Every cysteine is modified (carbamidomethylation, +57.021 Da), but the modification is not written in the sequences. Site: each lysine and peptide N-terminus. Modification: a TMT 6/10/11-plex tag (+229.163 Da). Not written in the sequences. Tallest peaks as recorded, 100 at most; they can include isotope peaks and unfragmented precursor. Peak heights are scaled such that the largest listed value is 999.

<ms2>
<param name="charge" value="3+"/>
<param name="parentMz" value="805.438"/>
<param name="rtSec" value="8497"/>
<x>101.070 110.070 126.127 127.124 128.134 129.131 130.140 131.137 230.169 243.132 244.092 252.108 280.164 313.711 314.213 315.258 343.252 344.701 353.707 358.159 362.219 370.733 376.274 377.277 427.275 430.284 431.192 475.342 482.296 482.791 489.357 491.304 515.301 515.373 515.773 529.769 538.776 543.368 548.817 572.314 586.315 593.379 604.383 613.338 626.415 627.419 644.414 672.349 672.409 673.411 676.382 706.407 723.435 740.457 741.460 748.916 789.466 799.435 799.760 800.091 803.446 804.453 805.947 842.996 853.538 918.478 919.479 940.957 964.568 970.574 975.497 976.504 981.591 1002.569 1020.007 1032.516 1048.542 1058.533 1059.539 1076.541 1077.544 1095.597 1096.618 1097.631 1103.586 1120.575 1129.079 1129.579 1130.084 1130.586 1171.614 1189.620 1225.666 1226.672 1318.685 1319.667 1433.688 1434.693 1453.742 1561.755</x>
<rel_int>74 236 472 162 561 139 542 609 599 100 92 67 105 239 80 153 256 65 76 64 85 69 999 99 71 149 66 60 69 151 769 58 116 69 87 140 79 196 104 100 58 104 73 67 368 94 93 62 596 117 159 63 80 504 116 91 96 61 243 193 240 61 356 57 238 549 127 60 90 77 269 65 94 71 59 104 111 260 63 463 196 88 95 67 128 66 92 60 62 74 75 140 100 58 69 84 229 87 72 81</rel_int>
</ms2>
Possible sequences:
- ISIEMN[Deamidated]GTLEDQLNHLK	very high
Mods: deamidation on N6
Theoretical neutral mass: 2413.2929 Da
Share of listed intensity explained: 82%
Protein match: Actinin alpha 4 (ACTN4, A0ABI8AA22)
Measured neutral mass: 2413.292 Da
Peak labels:
376.274 y(1)
489.357 y(2)
626.415 y(3)
313.711 y(3)(2+)
740.457 y(4)
370.733 y(4)(2+)
853.538 y(5)
427.275 y(5)(2+)
981.591 y(6)
491.304 y(6)(2+)
1096.618 y(7)
548.817 y(7)(2+)
1225.666 y(8)
613.338 y(8)(2+)
748.916 y(11)(2+)
343.252 b(1)
430.284 b(2)
543.368 b(3)
672.409 b(4)
803.446 b(5)
918.478 b(6)
975.497 b(7)
1076.541 b(8)
1189.620 b(9)
1318.685 b(10)
1433.688 b(11)
1561.755 b(12)
1020.007 b(16)(2+)
723.435 y(4)-NH3
362.219 y(4)-NH3(2+)
964.568 y(6)-NH3
482.791 y(6)-NH3(2+)
1058.533 b(8)-H2O
1171.614 b(9)-H2O
315.258 a(1)
515.373 a(3)
644.414 a(4)
1048.542 a(8)
799.435 precursor-H2O(3+)
799.760 precursor-NH3(3+)
243.132 internal-IE
244.092 internal-DQ
252.108 internal-NH
358.159 internal-LED
101.070 imm. Q
110.070 imm. H
230.169 whole tag
126.127 reporter
127.124 reporter
128.134 reporter
129.131 reporter
130.140 reporter
131.137 reporter
314.213 y(3)(2+)+i
377.277 y(1)+i
627.419 y(3)+i
673.411 b(4)+i
741.460 y(4)+i
800.091 precursor-NH3(3+)+i
804.453 b(5)+i
919.479 b(6)+i
976.504 b(7)+i
1059.539 b(8)-H2O+i
1077.544 b(8)+i
1097.631 y(7)+i
1226.672 y(8)+i
1434.693 b(11)+i

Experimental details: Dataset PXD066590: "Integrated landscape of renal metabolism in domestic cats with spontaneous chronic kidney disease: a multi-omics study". Sample: Felis catus. Sample details: material: kidney cortex. Proteolytic enzyme: trypsin. The data come from Orbitrap Fusion Lumos.